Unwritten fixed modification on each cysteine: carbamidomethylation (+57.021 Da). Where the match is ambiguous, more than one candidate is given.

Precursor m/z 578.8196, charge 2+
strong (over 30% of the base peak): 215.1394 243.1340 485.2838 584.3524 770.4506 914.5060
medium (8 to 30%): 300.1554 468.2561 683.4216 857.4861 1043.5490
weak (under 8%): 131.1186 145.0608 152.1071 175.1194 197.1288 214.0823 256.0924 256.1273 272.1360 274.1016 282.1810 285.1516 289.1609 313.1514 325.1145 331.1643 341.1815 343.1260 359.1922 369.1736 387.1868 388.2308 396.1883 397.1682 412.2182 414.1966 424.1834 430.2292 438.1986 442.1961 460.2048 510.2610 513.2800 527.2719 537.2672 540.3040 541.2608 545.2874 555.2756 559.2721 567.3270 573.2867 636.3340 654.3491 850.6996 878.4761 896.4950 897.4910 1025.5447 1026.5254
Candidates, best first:
1. LQ[+0.9840]GSSVVPVNR, probability 99%
Mods: deamidation on Q2
Monoisotopic mass: 1155.6248 Da
Mass error: -0.1 ppm
Matched intensity: 88%
Bond coverage: 10 of 10
Identified fragments: y(4) = 485.2838; y(9) = 914.5060; y(5) = 584.3524; a(2) = 215.1394; b(2) = 243.1340; y(7) = 770.4506; y(6) = 683.4216; y(8) = 857.4861; y(10) = 1043.5490; y(4)-NH3 = 468.2561; b(3) = 300.1554; y(1) = 175.1194; internal VP = 197.1288; y(10)-NH3 = 1026.5254; y(2)-NH3 = 272.1360; internal GSSV = 331.1643; y(2) = 289.1609; internal Q[+0.9840]GS-H2O = 256.0924; y(10)-H2O = 1025.5447; b(6)-H2O = 555.2756; b(4) = 387.1868; b(6) = 573.2867; y(5)-NH3 = 567.3270; b(4)-H2O = 369.1736; y(3) = 388.2308; internal GS = 145.0608; y(9)-H2O = 896.4950; b(7)-H2O = 654.3491; a(4) = 359.1922; internal Q[+0.9840]GS = 274.1016

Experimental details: Species of origin: Homo sapiens. Proteins were cut into peptides with trypsin. Precursors were fragmented using HCD.